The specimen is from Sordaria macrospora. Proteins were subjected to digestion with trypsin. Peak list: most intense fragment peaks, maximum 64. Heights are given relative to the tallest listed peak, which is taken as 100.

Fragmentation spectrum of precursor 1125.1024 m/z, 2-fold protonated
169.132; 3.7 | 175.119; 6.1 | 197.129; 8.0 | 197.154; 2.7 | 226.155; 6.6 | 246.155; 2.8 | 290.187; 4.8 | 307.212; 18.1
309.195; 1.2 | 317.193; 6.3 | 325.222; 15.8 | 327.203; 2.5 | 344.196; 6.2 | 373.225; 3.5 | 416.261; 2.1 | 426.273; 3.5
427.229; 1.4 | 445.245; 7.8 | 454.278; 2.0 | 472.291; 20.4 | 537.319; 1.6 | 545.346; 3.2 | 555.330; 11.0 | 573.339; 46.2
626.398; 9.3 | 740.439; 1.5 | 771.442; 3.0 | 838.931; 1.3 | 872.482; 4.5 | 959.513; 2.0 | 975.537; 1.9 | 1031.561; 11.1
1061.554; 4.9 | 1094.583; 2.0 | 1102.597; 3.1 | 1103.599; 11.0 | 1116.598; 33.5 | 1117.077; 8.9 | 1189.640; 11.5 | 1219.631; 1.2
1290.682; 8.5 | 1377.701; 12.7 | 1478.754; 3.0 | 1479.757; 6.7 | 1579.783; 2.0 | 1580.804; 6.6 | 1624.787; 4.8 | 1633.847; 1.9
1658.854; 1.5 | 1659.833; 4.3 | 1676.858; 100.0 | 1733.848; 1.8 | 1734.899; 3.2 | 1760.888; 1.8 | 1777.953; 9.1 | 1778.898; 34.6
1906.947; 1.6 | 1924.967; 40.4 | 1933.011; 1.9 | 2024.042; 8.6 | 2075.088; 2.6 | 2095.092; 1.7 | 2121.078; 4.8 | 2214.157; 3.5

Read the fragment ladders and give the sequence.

A neutral mass of 2248.190 Da follows from the precursor at m/z 1125.1024 with charge 2+.

y series, read from the C-terminus, starting from water plus a proton (19.018):
y1 175.119: +156.101 = R
y2 246.155: +71.036 = A
y3 317.193: +71.038 = A
y4 416.261: +99.068 = V
y6 626.398: +210.137 = a gap that may be L/I + P (this step gives no order)
y7 740.439: +114.041 = N
y? 1031.561: +291.122 = a gap that may be Q + Y (this step gives no order)
y? 1102.597: +71.036 = A
y? 1189.640: +87.043 = S
y? 1290.682: +101.042 = T
y? 1377.701: +87.019 = S
y? 1478.754: +101.053 = T
y? 1676.858: +198.104 = a gap that may be P + T (this step gives no order)
y? 1924.967: +248.109 = a gap that may be F + T (this step gives no order)
y? 2024.042: +99.075 = V
y? 2121.078: +97.036 = P
How far from the last y ion to MH+? 128.12 = K

From the N-terminus, the b series, with one proton (1.007) as its origin:
b2 226.155: +225.148 = a gap that may be K + P (this step gives no order)
b3 325.222: +99.067 = V
b4 472.291: +147.069 = F
b5 573.339: +101.048 = T
b7 771.442: +198.103 = a gap that may be P + T (this step gives no order)
b8 872.482: +101.040 = T
b9 959.513: +87.031 = S
b? 1933.011: +973.498 = an unread stretch
b? 2075.088: +142.077 = perhaps A + A
Step from the final b ion to the whole peptide (MH+ - H2O): 156.10 = R

Combined: KPVFT<gap 198.103>TSTSA<gap 291.122>N<gap 210.137>VAAR. These steps give only the mass of each gap.

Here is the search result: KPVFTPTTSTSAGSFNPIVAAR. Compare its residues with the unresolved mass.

The gap of 198.103 is PT, calculated 198.100.
The gap of 291.122 is GSF, calculated 291.122.
The gap of 210.137 is PI, calculated 210.137.
The whole peptide comes to 2248.185 Da, against 2248.190 measured.

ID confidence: 0.99
Explained peaks: y1 (175.119), y2 (246.155), y3 (317.193), y4 (416.261), y6 (626.398), y7 (740.439), y10 (1031.561), y11 (1102.597), y12 (1189.640), y13 (1290.682), y14 (1377.701), y15 (1478.754), y17 (1676.858), y17++ (838.931), y19 (1924.967), y20 (2024.042), y21 (2121.078), b2 (226.155), b3 (325.222), b4 (472.291), b5 (573.339), b7 (771.442), b8 (872.482), b9 (959.513), b19 (1933.011), b21 (2075.088), y17-H2O (1658.854), y17-NH3 (1659.833), y18-NH3 (1760.888), y19-H2O (1906.947), b3-H2O (307.212), b4-H2O (454.278), b5-H2O (555.330), a5 (545.346), prec-NH3++ (1116.598), internal PV-CO (169.132), internal PV (197.129), internal PVF (344.196), internal PVFT (445.245)